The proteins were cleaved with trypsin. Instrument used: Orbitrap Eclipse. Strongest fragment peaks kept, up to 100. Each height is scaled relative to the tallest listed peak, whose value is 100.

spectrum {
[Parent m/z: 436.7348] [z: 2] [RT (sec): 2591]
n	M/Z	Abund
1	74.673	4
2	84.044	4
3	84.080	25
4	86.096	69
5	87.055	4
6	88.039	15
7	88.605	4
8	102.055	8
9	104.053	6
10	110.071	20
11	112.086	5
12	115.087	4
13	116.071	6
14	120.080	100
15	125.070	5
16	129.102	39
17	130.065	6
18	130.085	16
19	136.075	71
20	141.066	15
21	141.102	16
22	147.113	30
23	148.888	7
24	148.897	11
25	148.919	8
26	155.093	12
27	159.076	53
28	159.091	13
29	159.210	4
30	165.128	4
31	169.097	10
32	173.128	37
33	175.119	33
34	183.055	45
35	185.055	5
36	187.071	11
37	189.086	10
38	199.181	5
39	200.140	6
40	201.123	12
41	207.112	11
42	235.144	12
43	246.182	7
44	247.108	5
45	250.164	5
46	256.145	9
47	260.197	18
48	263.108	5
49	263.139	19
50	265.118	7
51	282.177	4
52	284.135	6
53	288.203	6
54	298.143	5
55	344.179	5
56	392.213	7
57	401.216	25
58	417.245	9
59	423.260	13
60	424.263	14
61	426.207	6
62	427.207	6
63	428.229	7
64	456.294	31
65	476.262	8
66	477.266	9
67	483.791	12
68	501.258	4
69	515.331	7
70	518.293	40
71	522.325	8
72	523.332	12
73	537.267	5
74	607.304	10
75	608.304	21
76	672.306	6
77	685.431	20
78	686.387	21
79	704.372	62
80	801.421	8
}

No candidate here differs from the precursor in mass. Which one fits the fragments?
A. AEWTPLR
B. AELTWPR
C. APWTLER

C, that is, APWTLER. Count the b and y ions that match: 4 for A, 3 for B and 7 for C.

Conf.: 99%
Fragment matches: imm(E-H2O) 84.044, imm(L/I) 86.096, imm(E) 102.055, imm(R-NH3) 112.086, a2 141.102, imm(W) 159.091, b2 169.097, y1 175.119, y5-NH3 2+ 344.179, y6-H2O 2+ 392.213, y6 2+ 401.216, y3 417.245, y4 518.293, y5 704.372, y6 801.421